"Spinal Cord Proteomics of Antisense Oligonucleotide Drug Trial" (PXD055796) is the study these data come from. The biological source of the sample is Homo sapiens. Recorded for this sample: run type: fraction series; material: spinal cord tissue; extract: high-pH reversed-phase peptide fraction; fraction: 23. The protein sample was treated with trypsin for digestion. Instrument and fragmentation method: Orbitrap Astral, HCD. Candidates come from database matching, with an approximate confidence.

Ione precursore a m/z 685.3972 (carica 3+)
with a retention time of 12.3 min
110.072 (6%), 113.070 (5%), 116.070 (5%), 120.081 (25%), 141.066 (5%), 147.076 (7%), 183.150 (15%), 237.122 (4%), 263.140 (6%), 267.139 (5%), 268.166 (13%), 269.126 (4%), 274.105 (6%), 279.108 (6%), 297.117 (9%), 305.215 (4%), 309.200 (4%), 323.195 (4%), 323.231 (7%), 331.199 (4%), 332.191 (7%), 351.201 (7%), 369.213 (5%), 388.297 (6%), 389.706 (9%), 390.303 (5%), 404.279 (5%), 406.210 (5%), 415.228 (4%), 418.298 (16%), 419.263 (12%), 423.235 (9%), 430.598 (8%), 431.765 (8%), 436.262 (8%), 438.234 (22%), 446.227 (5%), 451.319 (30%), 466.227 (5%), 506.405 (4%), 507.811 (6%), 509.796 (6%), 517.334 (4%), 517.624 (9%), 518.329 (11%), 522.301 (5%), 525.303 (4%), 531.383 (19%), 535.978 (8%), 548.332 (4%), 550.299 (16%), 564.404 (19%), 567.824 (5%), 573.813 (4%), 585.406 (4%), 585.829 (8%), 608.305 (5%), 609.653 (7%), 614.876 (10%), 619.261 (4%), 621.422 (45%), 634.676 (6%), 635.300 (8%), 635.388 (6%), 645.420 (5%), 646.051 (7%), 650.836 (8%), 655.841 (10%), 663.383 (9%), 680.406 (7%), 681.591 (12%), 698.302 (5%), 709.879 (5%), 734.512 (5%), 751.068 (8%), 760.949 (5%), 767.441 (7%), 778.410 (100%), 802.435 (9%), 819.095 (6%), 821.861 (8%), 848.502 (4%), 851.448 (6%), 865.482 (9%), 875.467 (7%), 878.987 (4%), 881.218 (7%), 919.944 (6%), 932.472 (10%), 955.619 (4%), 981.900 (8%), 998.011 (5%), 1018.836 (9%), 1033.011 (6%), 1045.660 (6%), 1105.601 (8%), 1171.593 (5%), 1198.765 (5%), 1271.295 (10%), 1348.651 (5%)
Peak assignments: 451.319 [y1 +K[TMTpro]], 564.404 [y2 +L], 621.422 [y3 +G], 734.512 [y4 +L], 419.263 [b1 +[TMTpro]-N], 550.299 [b2 +M], 663.383 [b3 +I], 778.410 [b4 +D], 875.467 [b5 +P], 525.303 [y8-NH3²⁺], 522.301 [a2], 635.388 [a3], 268.166 [int(PLG)], 369.213 [int(PLGT)], 305.215 [tag ion]
Possible identities:
1. [TMTpro]-NMIDPLGTSSLGLK[TMTpro] (0.99)
Modifications: a TMTpro tag on the N-terminus and a TMTpro tag on K14 | Molecular formula: C78[13C]14H158N18[15N]4O27S | Explained intensity: 31% | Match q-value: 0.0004 | Source protein: Sodium- and chloride-dependent glycine transporter 2 (SLC6A5, Q9Y345) | Residues: 772-785 | Species: Homo sapiens | Precursor neutral mass: 2053.170 Da | Order not fixed by the main ion series: L6-S10